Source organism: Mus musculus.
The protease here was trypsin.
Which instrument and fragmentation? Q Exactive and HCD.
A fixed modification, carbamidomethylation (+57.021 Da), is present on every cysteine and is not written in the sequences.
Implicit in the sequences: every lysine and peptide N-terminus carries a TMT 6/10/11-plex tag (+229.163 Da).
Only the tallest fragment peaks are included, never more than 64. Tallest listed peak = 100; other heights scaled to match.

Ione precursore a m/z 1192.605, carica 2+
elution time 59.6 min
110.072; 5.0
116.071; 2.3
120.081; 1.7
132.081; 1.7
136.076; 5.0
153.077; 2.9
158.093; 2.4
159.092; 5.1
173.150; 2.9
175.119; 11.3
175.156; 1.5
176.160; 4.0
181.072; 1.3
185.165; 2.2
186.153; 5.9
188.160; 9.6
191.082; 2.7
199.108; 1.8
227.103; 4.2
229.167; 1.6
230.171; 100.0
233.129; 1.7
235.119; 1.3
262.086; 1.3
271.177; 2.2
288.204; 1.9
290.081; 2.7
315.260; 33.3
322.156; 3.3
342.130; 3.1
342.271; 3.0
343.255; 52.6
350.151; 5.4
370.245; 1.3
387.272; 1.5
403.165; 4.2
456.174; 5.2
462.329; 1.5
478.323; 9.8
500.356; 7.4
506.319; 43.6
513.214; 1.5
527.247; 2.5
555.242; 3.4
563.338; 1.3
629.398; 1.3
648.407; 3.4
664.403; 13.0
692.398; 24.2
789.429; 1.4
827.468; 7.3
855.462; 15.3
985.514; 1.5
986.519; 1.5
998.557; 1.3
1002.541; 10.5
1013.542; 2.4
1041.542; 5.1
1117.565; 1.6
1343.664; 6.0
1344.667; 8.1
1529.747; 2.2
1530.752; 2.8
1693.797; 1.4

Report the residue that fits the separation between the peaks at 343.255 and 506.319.
They sit 163.064 apart, and that matches tyrosine (Y) (residue mass 163.063).

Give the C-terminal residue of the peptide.
R, arginine.

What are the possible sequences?
IYWYWPEDNVCELVIR
Estimated probability: 99%
Also possible: none

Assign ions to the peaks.
175.12 is y1 | 288.20 is y2 | 387.27 is y3 | 500.36 is y4 | 629.40 is y5 | 789.43 is y6 | 1002.54 is y8 | 1117.57 is y9 | 1343.66 is y11 | 1529.75 is y12 | 343.26 is b1 | 506.32 is b2 | 692.40 is b3 | 855.46 is b4 | 1041.54 is b5 | 158.09 is y1-NH3 | 271.18 is y2-NH3 | 370.25 is y3-NH3 | 985.51 is y8-NH3 | 315.26 is a1 | 478.32 is a2 | 664.40 is a3 | 827.47 is a4 | 1013.54 is a5 | 199.11 is int PE-CO | 227.10 is int PE | 262.09 is int CE-CO | 290.08 is int CE | 322.16 is int YW-CO | 342.13 is int PED | 350.15 is int YW | 403.17 is int CEL | 456.17 is int PEDN | 513.21 is int YWY | 555.24 is int PEDNV | 136.08 is immonium Y | 159.09 is immonium W | 230.17 is whole tag | 986.52 is y8-NH3 iso1 | 1344.67 is y11 iso1 | 1530.75 is y12 iso1

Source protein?
Titin (Ttn, A2ASS6), residues 2130 to 2145.

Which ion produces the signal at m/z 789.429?
The peak at m/z 789.429 is y6: the last 6 residues (CELVIR), charge 1+.

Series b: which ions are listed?
b1, b2, b3, b4 and b5.

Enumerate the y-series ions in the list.
y1, y2, y3, y4, y5, y6, y8, y9, y11 and y12.